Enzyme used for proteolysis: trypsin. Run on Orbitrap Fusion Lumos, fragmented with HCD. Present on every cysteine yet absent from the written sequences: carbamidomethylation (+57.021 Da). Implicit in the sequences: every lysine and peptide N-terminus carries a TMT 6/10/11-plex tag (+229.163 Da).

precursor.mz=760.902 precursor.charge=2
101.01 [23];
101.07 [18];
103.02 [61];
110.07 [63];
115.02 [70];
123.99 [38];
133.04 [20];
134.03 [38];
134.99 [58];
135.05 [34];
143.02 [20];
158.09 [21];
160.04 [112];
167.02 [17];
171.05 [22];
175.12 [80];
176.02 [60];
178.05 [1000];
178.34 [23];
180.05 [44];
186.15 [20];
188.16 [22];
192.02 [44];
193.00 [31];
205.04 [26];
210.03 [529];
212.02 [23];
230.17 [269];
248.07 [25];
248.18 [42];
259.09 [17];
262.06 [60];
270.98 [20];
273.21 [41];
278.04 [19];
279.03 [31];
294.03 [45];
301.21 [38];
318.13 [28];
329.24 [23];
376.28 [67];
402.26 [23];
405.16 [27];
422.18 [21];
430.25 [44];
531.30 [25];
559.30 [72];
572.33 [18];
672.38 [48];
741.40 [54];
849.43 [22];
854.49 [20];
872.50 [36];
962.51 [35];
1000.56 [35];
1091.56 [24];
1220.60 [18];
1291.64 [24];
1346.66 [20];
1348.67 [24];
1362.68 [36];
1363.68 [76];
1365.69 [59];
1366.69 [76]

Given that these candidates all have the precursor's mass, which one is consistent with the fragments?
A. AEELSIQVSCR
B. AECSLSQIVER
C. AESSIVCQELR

A = AEELSIQVSCR. Matched b and y ions stand at 12 for A, 5 for B and 5 for C.

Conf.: 0.99
Peak assignments: 175.12 is y1 | 422.18 is y3 | 849.43 is y7 | 962.51 is y8 | 1091.56 is y9 | 1220.60 is y10 | 301.21 is b1 | 430.25 is b2 | 559.30 is b3 | 672.38 is b4 | 872.50 is b6 | 1000.56 is b7 | 158.09 is y1-NH3 | 318.13 is y2-NH3 | 405.16 is y3-NH3 | 741.40 is b5-H2O | 854.49 is b6-H2O | 273.21 is a1 | 402.26 is a2 | 531.30 is a3 | 101.07 is immonium Q | 133.04 is immonium C(cam) | 230.17 is tag ion